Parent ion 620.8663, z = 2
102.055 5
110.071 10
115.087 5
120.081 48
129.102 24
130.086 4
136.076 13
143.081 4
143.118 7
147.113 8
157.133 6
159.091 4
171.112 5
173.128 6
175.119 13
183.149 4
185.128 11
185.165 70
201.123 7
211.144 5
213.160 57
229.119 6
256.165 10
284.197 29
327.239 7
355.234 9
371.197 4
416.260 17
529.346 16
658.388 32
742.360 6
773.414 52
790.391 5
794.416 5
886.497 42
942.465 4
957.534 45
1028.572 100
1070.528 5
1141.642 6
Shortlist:
  VLAALDELGLAR: high, 99%
Modified residues: none | Formula: C55H97N15O17 | Mass error: -0.5 ppm | Share of listed intensity explained: 77% | Bond coverage: 8 of 11 | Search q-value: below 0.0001 | Protein: Steryl-sulfatase (Sts, P50427) | Protein's organism: Mus musculus | Precursor neutral mass: 1239.718 Da | Order taken from the database: V1-L2, G9-A11
Interpreted peaks: 1028.572 [y10], 185.165 [a2], 213.160 [b2], 773.414 [y7], 957.534 [y9], 886.497 [y8], 658.388 [y6], 284.197 [b3], 416.260 [y4], 529.346 [y5], 175.119 [y1], 185.128 [internal LA], 256.165 [internal LAA], 355.234 [b4], 201.123 [internal LD-CO], 143.118 [internal LG-CO], 327.239 [a4], 157.133 [internal LA-CO], 229.119 [internal LD], 115.087 [internal AA-CO], 171.112 [internal LG], 102.055 [imm(E)], 143.081 [internal AA]

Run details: The specimen is from Mus musculus. Conditions of this sample: genotype: wild type; material: spleen; extract: integral membrane fraction (carbonate-extracted); time: adult. Enzyme used for proteolysis: trypsin.